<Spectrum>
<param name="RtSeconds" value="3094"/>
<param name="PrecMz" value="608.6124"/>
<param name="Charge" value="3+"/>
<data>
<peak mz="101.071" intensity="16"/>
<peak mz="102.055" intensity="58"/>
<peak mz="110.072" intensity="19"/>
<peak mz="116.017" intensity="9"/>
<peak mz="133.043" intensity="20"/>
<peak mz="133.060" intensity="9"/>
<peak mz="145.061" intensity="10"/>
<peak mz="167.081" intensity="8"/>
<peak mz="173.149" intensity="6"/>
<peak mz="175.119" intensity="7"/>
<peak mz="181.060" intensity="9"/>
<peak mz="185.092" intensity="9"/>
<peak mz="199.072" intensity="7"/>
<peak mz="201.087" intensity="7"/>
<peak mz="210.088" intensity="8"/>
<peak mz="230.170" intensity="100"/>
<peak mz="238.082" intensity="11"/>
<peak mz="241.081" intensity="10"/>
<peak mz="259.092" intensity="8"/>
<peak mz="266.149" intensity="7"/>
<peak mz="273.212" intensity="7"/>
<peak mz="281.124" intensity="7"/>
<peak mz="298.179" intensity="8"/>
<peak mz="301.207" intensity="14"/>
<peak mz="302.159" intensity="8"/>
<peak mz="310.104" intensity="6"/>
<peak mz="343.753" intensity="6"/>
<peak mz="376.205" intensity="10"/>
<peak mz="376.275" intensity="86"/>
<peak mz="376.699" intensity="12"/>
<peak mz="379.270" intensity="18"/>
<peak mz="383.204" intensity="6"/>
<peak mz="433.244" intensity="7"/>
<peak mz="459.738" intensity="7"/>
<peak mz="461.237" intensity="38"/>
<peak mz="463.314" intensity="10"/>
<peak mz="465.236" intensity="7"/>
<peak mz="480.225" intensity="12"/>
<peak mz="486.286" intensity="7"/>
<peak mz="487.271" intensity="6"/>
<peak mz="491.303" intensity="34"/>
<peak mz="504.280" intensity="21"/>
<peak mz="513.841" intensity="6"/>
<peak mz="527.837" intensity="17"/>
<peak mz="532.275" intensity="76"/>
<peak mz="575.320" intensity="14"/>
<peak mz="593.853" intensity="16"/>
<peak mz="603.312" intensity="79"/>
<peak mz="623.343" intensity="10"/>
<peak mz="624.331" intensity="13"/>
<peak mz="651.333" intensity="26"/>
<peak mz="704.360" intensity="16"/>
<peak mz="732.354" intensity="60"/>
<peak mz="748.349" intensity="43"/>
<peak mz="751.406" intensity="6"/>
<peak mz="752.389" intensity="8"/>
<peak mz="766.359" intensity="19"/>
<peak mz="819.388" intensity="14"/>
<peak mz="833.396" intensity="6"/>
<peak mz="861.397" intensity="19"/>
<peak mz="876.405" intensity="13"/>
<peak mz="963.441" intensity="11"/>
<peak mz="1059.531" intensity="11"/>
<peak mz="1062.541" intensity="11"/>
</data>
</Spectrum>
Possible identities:
#1 (tmt)-AC(cam)AAEESGAN(-nh3)C(cam)DK(tmt) (75%)
Measured neutral mass: 1822.815 Da
Fragment ions: 102.055 imm(E); 133.043 imm(C(cam)); 145.061 SG internal; 201.087 AE internal; 230.170 intact tag; 241.081 EE-18 internal; 259.092 EE internal; 273.212 a1; 301.207 b1; 376.275 y1; 433.244 a2; 461.237 b2; 491.303 y2; 504.280 a3; 532.275 b3; 575.320 a4; 603.312 b4; 651.333 y3; 704.360 a5; 732.354 b5; 748.349 y4; 819.388 y5; 861.397 b6; 876.405 y6; 963.441 y7

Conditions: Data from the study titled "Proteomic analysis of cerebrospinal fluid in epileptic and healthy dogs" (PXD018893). Species of origin: Canis lupus familiaris. Recorded for this sample: material: cerebrospinal fluid. Proteolysis was carried out with trypsin. The instrument was Q Exactive Plus.